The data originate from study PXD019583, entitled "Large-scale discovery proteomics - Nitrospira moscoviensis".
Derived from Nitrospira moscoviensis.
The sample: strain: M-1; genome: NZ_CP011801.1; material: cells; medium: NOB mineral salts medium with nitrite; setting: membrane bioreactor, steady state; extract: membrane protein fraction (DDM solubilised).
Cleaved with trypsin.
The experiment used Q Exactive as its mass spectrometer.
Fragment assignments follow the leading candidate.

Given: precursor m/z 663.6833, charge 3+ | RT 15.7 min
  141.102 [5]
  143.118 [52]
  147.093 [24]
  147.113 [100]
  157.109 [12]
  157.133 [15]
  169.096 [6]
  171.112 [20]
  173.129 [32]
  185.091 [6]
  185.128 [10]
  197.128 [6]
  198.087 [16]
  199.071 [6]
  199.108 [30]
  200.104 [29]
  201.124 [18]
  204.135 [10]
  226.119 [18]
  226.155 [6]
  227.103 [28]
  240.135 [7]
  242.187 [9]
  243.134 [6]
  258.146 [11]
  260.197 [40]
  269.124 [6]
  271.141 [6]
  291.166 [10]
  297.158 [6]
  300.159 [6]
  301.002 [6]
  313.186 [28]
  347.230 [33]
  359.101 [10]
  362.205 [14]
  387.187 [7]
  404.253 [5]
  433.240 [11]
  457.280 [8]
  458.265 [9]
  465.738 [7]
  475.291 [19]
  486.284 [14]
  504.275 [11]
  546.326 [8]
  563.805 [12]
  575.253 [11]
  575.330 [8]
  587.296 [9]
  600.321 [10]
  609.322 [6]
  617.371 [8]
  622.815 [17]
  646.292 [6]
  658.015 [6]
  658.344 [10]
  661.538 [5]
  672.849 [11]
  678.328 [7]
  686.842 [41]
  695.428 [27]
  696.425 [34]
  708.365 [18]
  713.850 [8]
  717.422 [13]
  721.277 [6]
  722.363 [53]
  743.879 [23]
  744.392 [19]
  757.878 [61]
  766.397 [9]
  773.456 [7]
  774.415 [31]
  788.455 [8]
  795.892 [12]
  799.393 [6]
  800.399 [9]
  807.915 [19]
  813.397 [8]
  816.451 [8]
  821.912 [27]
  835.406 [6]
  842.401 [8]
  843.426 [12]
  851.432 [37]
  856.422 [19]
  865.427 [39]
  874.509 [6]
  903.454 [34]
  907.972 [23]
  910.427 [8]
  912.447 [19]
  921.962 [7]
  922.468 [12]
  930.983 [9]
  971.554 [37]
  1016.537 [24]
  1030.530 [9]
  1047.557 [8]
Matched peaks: 147.113 -> y1 +K, 260.197 -> y2 +L, 347.230 -> y3 +S, 475.291 -> y4 +Q, 546.326 -> y5 +A, 617.371 -> y6 +A, 816.451 -> y8 +AQ, 575.253 -> b5, 646.292 -> b6 +A, 465.738 -> b8++ +QR, 587.296 -> b11++ +TAA, 622.815 -> b12++ +A, 686.842 -> b13++ +Q, 722.363 -> b14++ +A, 757.878 -> b15++ +A, 821.912 -> b16++ +Q, 865.427 -> b17++ +S, 921.962 -> b18++ +L, 242.187 -> y2-H2O, 457.280 -> y4-H2O, 458.265 -> y4-NH3, 907.972 -> y18-H2O++, 912.447 -> b8-H2O, 678.328 -> b13-NH3++, 713.850 -> b14-NH3++, 813.397 -> b16-NH3++, 856.422 -> b17-H2O++, 658.015 -> precursor-NH3+++, 271.141 -> int(AAQ), 658.344 -> precursor-NH3+++ iso1, 922.468 -> b18++ iso1
Match: RMSAEAQRTAAAQAAQSLK
Estimated confidence: near certain, 99%
Calculated mass: 1988.0222 Da | Explained intensity: 39% | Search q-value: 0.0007 | Organism: Nitrospira moscoviensis | Residues the ladder does not order: R1-E5, Q7-R8, T9-A11